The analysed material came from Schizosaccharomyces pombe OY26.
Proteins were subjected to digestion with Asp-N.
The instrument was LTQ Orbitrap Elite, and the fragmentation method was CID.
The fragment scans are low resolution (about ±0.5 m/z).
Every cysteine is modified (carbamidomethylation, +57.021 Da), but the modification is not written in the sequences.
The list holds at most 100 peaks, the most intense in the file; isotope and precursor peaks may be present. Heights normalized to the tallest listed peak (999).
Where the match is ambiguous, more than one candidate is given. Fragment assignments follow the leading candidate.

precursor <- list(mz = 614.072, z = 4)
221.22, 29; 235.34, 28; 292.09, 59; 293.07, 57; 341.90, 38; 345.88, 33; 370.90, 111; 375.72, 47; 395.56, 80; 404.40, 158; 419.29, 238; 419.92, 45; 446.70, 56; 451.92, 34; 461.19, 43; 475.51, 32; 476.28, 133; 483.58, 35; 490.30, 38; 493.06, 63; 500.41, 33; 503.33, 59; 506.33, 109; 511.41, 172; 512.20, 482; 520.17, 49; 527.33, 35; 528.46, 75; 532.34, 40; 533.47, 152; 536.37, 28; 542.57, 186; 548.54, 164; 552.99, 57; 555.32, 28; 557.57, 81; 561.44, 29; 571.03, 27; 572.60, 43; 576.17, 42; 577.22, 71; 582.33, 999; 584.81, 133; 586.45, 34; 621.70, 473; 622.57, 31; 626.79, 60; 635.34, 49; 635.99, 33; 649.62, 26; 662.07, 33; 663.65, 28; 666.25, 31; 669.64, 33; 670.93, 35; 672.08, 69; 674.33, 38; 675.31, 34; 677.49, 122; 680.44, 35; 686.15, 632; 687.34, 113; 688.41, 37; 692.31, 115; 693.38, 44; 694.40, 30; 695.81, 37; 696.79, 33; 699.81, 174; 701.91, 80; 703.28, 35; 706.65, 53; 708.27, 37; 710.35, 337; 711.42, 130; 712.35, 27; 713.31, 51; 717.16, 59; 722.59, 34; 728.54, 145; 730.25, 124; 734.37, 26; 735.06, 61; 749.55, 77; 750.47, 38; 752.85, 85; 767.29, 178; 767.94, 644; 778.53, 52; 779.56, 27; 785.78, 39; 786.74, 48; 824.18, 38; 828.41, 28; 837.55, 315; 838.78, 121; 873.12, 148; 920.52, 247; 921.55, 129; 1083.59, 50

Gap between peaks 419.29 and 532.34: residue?
With a residue mass of 113.08, leucine or isoleucine (L/I) matches the gap of 113.05.

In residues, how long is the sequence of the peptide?
Residue count: 22.

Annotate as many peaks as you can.
419.29: y3, 532.34: y4, 370.90: y6 2+, 837.55: y7, 511.41: y9 2+, 621.70: y11 2+, 686.15: y12 2+, 767.29: y13 2+, 512.20: y13 3+, 582.33: y15 3+, 710.35: b7, 404.40: b8 2+, 920.52: b9, 542.57: b10 2+, 752.85: b14 2+, 692.31: b7-H2O, 693.38: b7-H2O 13C, 711.42: b7 13C, 921.55: b9 13C

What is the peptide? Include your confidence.
1) DGVTHTVPIYEGYALPHAIMRL | 0.99

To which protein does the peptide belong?
Actin (act1, P10989), residues 157 to 178.

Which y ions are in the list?
y3, y4, y6, y7, y9, y11, y12, y13 and y15.

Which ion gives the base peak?
Assignment for m/z 582.33: y15 3+, i.e. the last 15 residues (PIYEGYALPHAIMRL), charge 3+.